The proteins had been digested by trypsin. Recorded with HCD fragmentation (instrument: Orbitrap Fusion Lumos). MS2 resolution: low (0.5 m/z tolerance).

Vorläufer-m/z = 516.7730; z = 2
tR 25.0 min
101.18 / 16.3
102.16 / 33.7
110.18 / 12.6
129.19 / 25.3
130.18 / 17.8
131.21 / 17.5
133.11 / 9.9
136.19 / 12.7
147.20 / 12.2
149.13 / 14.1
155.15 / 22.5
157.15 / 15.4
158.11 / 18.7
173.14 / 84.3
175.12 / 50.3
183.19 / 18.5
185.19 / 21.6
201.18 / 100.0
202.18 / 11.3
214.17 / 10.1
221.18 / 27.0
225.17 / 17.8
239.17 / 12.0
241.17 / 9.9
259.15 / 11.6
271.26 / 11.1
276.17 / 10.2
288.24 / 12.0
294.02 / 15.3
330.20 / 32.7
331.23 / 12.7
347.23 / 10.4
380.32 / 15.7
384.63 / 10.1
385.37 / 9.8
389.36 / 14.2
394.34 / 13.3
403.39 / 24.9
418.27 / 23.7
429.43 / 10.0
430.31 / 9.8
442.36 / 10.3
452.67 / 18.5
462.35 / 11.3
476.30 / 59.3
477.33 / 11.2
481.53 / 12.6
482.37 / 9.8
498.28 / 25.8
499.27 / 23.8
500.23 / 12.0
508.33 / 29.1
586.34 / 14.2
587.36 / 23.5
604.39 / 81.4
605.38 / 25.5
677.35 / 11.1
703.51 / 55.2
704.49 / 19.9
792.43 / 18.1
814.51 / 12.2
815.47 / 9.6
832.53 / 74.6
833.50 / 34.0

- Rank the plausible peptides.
  AEEVQSTIR
Assignment confidence: 99%
Lower-ranked matches: none found

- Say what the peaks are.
  b2 = 201.18, a2 = 173.14, y5 = 604.39, y7 = 832.53, y4 = 476.30, y6 = 703.51, y1 = 175.12, y7 M+1 = 833.50, b3 = 330.20, y5 M+1 = 605.38, y5-NH3 = 587.36, y6 M+1 = 704.49, y1-NH3 = 158.11, b2-H2O = 183.19, y1-H2O = 157.15, y3 = 389.36, y8^2+ = 481.53, y7-H2O = 814.51, y2 = 288.24, y4 M+1 = 477.33, y2-NH3 = 271.26

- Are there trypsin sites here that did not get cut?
  There are none.

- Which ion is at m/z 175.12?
  What appears at m/z 175.12 is y1, namely the last residue (R), charge 1+.

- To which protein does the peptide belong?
  SET domain-containing protein (Tb04.1D20.170, Q57Y34), residues 22 to 30.

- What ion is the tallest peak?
  At m/z 201.18: b2, corresponding to the first 2 residues (AE), charge 1+.